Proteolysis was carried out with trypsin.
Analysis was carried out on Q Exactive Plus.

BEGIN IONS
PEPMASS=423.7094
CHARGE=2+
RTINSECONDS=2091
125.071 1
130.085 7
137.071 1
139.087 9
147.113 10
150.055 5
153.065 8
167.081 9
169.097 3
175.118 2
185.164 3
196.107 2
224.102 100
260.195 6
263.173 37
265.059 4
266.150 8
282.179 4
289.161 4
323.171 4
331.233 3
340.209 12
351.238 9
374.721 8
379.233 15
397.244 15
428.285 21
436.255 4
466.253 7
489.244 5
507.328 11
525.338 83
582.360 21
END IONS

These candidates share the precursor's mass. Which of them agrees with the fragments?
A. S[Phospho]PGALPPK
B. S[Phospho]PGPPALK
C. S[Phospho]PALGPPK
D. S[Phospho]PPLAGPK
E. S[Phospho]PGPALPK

It is B, S[Phospho]PGPPALK.

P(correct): 0.99
Assigned peaks: 130.085 (y1-NH3) | 147.113 (y1) | 167.081 (b2-H3PO4) | 169.097 (PA internal) | 224.102 (b3-H3PO4) | 260.195 (y2) | 263.173 (y5++) | 265.059 (b2) | 266.150 (PPA internal) | 282.179 (PAL internal) | 323.171 (GPPA internal) | 331.233 (y3) | 340.209 (y7++) | 374.721 (precursor-H3PO4++) | 379.233 (PPAL internal) | 428.285 (y4) | 489.244 (b6-H3PO4) | 525.338 (y5) | 582.360 (y6)